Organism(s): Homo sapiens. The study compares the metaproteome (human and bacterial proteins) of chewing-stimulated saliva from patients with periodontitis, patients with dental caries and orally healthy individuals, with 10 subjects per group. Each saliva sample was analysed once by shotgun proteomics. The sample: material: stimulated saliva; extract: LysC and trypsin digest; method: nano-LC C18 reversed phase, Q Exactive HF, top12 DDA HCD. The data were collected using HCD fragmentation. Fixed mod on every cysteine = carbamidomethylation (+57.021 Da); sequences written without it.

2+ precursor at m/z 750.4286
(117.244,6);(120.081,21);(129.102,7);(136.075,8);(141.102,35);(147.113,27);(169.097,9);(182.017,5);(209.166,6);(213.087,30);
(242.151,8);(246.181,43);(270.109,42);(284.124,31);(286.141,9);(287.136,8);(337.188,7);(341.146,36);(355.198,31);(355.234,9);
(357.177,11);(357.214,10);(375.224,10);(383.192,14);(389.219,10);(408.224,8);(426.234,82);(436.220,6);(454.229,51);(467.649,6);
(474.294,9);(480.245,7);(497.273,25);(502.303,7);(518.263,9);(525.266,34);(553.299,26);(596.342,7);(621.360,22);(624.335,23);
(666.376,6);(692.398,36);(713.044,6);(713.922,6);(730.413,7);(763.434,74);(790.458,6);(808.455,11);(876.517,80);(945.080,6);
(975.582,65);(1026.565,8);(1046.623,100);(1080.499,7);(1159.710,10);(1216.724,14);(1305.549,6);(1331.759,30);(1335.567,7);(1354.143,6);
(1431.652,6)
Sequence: APDGLAVLAAFVEVK
Confidence: confident
Formula: C70H114N16O20
Error: +2.1 ppm
Bond coverage: 13 of 14
Protein: Carbonic anhydrase 6 (CA6, P23280)
Position in protein: 155-169
Labelled peaks: [(120.081, "imm(F)"), (129.102, "y(1)-H2O"), (141.102, "a(2)"), (147.113, "y(1)"), (169.097, "b(2)"), (213.087, "int. PD"), (242.151, "int. GLA"), (246.181, "y(2)"), (270.109, "int. PDG"), (284.124, "b(3)"), (286.141, "int. DGL"), (341.146, "b(4)"), (355.234, "int. AVLA"), (357.177, "int. DGLA"), (357.214, "y(3)-H2O"), (375.224, "y(3)"), (383.192, "int. PDGL"), (389.219, "int. AAFV"), (426.234, "a(5)"), (436.220, "b(5)-H2O"), (454.229, "b(5)"), (474.294, "y(4)"), (497.273, "a(6)"), (525.266, "b(6)"), (553.299, "int. PDGLAV"), (596.342, "a(7)"), (621.360, "y(5)"), (624.335, "b(7)"), (666.376, "y(13)++"), (692.398, "y(6)"), (763.434, "y(7)"), (808.455, "b(9)"), (876.517, "y(8)"), (975.582, "y(9)"), (1026.565, "b(11)"), (1046.623, "y(10)"), (1159.710, "y(11)"), (1216.724, "y(12)"), (1331.759, "y(13)")]